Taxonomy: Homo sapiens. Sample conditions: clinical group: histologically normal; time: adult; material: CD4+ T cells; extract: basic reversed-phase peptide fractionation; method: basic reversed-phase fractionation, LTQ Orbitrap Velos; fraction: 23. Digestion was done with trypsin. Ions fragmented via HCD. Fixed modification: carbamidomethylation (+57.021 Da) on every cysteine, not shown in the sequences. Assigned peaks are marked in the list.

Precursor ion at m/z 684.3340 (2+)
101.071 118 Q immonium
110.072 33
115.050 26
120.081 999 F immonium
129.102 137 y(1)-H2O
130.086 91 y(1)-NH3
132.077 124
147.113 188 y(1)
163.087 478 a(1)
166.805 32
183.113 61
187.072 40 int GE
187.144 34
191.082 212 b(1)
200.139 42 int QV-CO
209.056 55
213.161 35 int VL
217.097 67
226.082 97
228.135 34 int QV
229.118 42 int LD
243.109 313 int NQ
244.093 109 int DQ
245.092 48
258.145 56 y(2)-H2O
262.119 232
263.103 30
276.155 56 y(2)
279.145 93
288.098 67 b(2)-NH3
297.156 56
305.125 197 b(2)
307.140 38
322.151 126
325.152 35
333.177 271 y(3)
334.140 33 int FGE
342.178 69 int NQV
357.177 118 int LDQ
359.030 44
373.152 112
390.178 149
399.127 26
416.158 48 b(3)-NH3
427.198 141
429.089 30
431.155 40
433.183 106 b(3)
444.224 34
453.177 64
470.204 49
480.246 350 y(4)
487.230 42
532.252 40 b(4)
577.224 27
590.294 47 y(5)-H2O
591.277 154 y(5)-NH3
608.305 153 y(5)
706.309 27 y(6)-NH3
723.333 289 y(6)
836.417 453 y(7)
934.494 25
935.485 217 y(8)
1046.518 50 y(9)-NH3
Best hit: [+43.0058]-FNQVLDQFGEK, probability 99%
Modified residues: carbamylation on the N-terminus | Elemental formula: C61H90N16O20 | Calculated mass: 1366.6517 Da | Share of listed intensity explained: 74% | Source protein: 26S proteasome non-ATPase regulatory subunit 3 (PSMD3, O43242) | Taxon: Homo sapiens | Neutral mass: 1366.653 Da | Stretches of unproven order: none